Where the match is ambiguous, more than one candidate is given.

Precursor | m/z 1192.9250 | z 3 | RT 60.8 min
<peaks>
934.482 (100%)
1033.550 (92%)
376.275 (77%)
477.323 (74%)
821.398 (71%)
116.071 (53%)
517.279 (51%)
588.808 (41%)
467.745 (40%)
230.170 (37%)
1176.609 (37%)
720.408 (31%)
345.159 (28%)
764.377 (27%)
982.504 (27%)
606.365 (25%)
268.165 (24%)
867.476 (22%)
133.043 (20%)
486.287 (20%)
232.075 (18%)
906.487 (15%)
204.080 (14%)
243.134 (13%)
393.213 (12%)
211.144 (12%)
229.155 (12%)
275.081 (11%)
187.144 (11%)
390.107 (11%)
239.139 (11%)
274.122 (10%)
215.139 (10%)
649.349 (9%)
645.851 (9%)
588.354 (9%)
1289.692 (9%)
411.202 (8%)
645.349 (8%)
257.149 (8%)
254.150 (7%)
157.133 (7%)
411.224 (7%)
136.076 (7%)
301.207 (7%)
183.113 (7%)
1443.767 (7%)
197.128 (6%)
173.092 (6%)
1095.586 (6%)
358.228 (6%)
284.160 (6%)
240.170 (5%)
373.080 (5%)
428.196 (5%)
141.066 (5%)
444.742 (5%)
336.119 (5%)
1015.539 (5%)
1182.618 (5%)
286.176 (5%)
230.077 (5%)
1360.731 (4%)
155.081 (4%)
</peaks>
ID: [TMT6plex]-AGQYDGLVE[Methyl]LATIC[Carbamidomethyl]ALC[Carbamidomethyl]NDSSLDFNETK[TMT6plex]
Probability correct: 90%
Formula: C148[13C]8H248N36[15N]2O53S2
Bonds covered: 19 of 27
Protein match: Sarcoplasmic/endoplasmic reticulum calcium ATPase 1 (Atp2a1, Q8R429)
Precursor neutral mass: 3575.753 Da
Explained peaks:
<peaks>
934.482 (100%) "b7"
1033.550 (92%) "b8"
376.275 (77%) "y1"
477.323 (74%) "y2"
821.398 (71%) "b6"
116.071 (53%) "unassigned"
517.279 (51%) "unassigned"
588.808 (41%) "unassigned"
467.745 (40%) "unassigned"
230.170 (37%) "whole tag"
1176.609 (37%) "b9"
720.408 (31%) "y4"
345.159 (28%) "internal-IC[Carbamidomethyl]A"
764.377 (27%) "b5"
982.504 (27%) "y6"
606.365 (25%) "y3"
268.165 (24%) "internal-LAT-H2O"
867.476 (22%) "y5"
133.043 (20%) "imm C(cam)"
486.287 (20%) "b3"
232.075 (18%) "internal-C[Carbamidomethyl]A"
906.487 (15%) "a7"
204.080 (14%) "internal-C[Carbamidomethyl]A-CO"
243.134 (13%) "internal-VE[Methyl]"
393.213 (12%) "unassigned"
211.144 (12%) "unassigned"
229.155 (12%) "internal-E[Methyl]L-CO"
275.081 (11%) "internal-C[Carbamidomethyl]N"
187.144 (11%) "internal-TI-CO"
390.107 (11%) "internal-C[Carbamidomethyl]ND"
239.139 (11%) "internal-E[Methyl]L-H2O"
274.122 (10%) "internal-IC[Carbamidomethyl]"
215.139 (10%) "internal-TI"
649.349 (9%) "b4"
645.851 (9%) "unassigned"
588.354 (9%) "y3-H2O"
1289.692 (9%) "b10"
411.202 (8%) "unassigned"
645.349 (8%) "unassigned"
257.149 (8%) "internal-E[Methyl]L"
254.150 (7%) "unassigned"
157.133 (7%) "unassigned"
411.224 (7%) "unassigned"
136.076 (7%) "imm Y"
301.207 (7%) "b1"
183.113 (7%) "unassigned"
1443.767 (7%) "b12-H2O"
197.128 (6%) "internal-TI-H2O"
173.092 (6%) "internal-AT"
1095.586 (6%) "y7"
358.228 (6%) "b2"
284.160 (6%) "unassigned"
240.170 (5%) "unassigned"
373.080 (5%) "unassigned"
428.196 (5%) "unassigned"
141.066 (5%) "unassigned"
444.742 (5%) "unassigned"
336.119 (5%) "internal-YDG"
1015.539 (5%) "b8-H2O"
1182.618 (5%) "y8"
286.176 (5%) "internal-LAT"
230.077 (5%) "internal-ND"
1360.731 (4%) "b11"
155.081 (4%) "internal-AT-H2O"
</peaks>

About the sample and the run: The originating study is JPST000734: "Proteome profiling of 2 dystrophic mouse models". Source species: Mus musculus. Sample conditions: strain: C57BL/6 background; material: tibialis anterior muscle; health: mixed: healthy and Duchenne muscular dystrophy models; time: 16 weeks of age; multiplexed genotypes: wild type, mdx, mdx52 (3 mice each); fraction: IEF fraction 07. The digestion used trypsin. These are HCD spectra acquired on Q Exactive.